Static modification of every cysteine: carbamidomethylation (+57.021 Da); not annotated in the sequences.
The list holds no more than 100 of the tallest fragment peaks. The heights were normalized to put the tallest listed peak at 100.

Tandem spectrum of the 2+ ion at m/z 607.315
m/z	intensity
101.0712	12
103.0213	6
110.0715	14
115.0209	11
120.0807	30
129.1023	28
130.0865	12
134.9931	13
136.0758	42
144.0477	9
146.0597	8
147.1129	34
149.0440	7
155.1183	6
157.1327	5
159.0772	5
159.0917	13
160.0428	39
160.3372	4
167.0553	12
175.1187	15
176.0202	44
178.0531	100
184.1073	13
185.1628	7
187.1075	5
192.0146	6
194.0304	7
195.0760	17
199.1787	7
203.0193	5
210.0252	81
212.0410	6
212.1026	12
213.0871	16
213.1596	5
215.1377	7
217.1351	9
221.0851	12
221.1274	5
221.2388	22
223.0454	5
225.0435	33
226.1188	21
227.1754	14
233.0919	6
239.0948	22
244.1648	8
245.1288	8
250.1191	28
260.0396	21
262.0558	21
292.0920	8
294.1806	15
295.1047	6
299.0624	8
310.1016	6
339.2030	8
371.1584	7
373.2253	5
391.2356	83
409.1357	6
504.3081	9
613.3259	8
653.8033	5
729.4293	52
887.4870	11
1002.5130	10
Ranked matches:
1) NPDGTPQIPFK	99%
Calculated mass: 1212.6139 Da; Cleavages seen: 7 of 10; Precursor neutral mass: 1212.615 Da
Assigned peaks: y3 391.2356, y6 729.4293, y1 147.1129, immonium F 120.0807, y1-H2O 129.1023, b2-NH3 195.0760, y2 294.1806, a2 184.1073, y1-NH3 130.0865, b2 212.1026, immonium Q 101.0712, y8 887.4870, y9 1002.5130, y4 504.3081, internal PQI 339.2030, internal PDGT 371.1584, b3-NH3 310.1016, y3-H2O 373.2253

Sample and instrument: The protease used was trypsin. Data were collected on Orbitrap Fusion. The peak lists were processed by MaxQuant, which moves fragments of known charge to their 1+ m/z.